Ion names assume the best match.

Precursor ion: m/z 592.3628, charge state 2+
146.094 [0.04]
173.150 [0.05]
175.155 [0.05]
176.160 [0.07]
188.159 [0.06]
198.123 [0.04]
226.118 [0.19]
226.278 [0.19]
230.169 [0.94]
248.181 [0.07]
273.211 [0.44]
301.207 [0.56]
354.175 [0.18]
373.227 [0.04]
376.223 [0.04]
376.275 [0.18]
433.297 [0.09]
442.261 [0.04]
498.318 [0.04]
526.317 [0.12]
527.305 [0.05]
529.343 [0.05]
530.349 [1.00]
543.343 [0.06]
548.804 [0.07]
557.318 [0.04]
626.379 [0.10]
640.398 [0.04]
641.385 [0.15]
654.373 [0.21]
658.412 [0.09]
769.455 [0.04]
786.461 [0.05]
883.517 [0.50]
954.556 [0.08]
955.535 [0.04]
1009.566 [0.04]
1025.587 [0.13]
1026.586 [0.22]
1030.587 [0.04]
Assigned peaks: 198.12 = int PQ-CO, 226.12 = int PQ, 230.17 = cleaved tag, 273.21 = a1, 301.21 = b1, 354.18 = int PQQ, 376.28 = y1, 433.30 = y2, 442.26 = y6++, 498.32 = a3, 526.32 = b3, 530.35 = y3, 626.38 = a4, 640.40 = y4-H2O, 641.39 = y4-NH3, 654.37 = b4, 658.41 = y4, 786.46 = y5, 883.52 = y6
Match: (tmt)-APQQPGK(tmt) - very strong
Formula: C47[13C]8H92N12[15N]2O14; Calculated monoisotopic mass: 1182.7127 Da; Error: -1.4 ppm; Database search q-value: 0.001; Taxon: Homo sapiens; Order not shown by the fragments: none

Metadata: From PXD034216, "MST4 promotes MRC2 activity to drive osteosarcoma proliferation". Organism(s): Homo sapiens. Conditions of this sample: strain: SaOS-2; material: osteosarcoma cells; tmt mix: MST4 overexpression and empty vector control, three replicates each. Digestion protease: trypsin. The measurements used Orbitrap Fusion as the mass spectrometer and HCD for fragmentation.